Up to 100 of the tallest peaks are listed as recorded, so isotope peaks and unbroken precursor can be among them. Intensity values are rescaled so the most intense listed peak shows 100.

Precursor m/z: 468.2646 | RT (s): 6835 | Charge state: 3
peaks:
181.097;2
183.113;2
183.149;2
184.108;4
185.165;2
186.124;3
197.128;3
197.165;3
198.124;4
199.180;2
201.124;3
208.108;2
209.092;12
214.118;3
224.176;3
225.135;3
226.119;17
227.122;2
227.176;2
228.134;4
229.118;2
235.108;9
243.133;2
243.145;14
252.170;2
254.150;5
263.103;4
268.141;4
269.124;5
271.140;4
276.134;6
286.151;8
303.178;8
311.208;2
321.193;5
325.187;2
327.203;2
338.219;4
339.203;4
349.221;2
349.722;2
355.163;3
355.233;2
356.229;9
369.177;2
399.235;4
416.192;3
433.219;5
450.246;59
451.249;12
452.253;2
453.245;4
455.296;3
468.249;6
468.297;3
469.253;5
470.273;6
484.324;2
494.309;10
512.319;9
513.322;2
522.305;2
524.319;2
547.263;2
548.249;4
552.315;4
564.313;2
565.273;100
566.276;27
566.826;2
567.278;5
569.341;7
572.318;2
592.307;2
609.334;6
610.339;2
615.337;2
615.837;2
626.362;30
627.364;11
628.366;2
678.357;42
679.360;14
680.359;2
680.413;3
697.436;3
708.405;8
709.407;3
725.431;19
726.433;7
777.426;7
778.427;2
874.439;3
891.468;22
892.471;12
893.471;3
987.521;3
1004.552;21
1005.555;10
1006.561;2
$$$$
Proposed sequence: GVNKLNVLDFQR
Match confidence: firm
Modifications: none | Molecular formula: C62H103N19O18 | Error: -0.6 ppm | Explained intensity: 78% | Cleavages seen: 8 of 11 | Source protein: 1,4-dihydroxy-2-naphthoyl-CoA synthase (menB, Q8KBE2) | Position in protein: 110-121 | Species: Chlorobaculum tepidum | Neutral mass: 1401.772 Da
Marked peaks: int. VN-CO at 186.124 | int. LD-CO at 201.124 | int. VN at 214.118 | int. LN at 228.134 | int. LD at 229.118 | int. DF-CO at 235.108 | a3 at 243.145 | int. DF at 263.103 | b3 at 271.140 | int. FQ at 276.134 | y2-NH3 at 286.151 | y2 at 303.178 | int. LNV at 327.203 | int. NKL at 356.229 | b4 at 399.235 | y3-NH3 at 433.219 | y3 at 450.246 | y3 M+1 at 451.249 | y3 M+2 at 452.253 | int. VNKL at 455.296 | int. NKLN at 470.273 | a5 at 484.324 | b5-H2O at 494.309 | b5 at 512.319 | b5 M+1 at 513.322 | y4-H2O at 547.263 | y4-NH3 at 548.249 | y4 at 565.273 | y4 M+1 at 566.276 | y9++ at 566.826 | y4 M+2 at 567.278 | b6-NH3 at 609.334 | b6-NH3 M+1 at 610.339 | y10-NH3++ at 615.337 | y10-NH3++ M+1 at 615.837 | b6 at 626.362 | b6 M+1 at 627.364 | b6 M+2 at 628.366 | y5 at 678.357 | y5 M+1 at 679.360 | y5 M+2 at 680.359 | a7 at 697.436 | b7-NH3 at 708.405 | b7-NH3 M+1 at 709.407 | b7 at 725.431 | b7 M+1 at 726.433 | y6 at 777.426 | y6 M+1 at 778.427 | y7-NH3 at 874.439 | y7 at 891.468 | y7 M+1 at 892.471 | y7 M+2 at 893.471 | y8-NH3 at 987.521 | y8 at 1004.552 | y8 M+1 at 1005.555 | y8 M+2 at 1006.561

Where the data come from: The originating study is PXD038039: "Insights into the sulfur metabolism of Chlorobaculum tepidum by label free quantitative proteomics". Species of origin: Chlorobaculum tepidum TLS. Digestion of the proteins employed trypsin. MS2 fragmentation method: HCD.